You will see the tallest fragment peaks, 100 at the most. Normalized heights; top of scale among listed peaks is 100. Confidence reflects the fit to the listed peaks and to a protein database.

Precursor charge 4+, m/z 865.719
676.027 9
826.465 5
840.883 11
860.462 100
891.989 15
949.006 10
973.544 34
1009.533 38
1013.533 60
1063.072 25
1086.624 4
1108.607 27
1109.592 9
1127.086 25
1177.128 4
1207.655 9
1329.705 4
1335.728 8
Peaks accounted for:
1009.533  y9
1108.607  y10
1207.655  y11
1335.728  y12
826.465  b14++
891.989  b15++
949.006  b16++
1013.533  b17++
676.027  b17+++
1063.072  b18++
1127.086  b19++
Top hit: LIDRPIRPLFPEGFMNEVQVVC(cam)TVVSTSKK
Reliability: probable, 90%
Calculated monoisotopic mass: 3458.8418 Da
Cleavages seen: 8 of 29
Measured neutral mass: 3458.847 Da
Order taken from the database: L1-F14, C22-K30

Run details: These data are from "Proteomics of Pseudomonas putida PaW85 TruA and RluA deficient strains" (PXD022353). The sample comes from Pseudomonas putida KT2440. Enzymatic digestion was performed using trypsin. The data come from LTQ Orbitrap XL.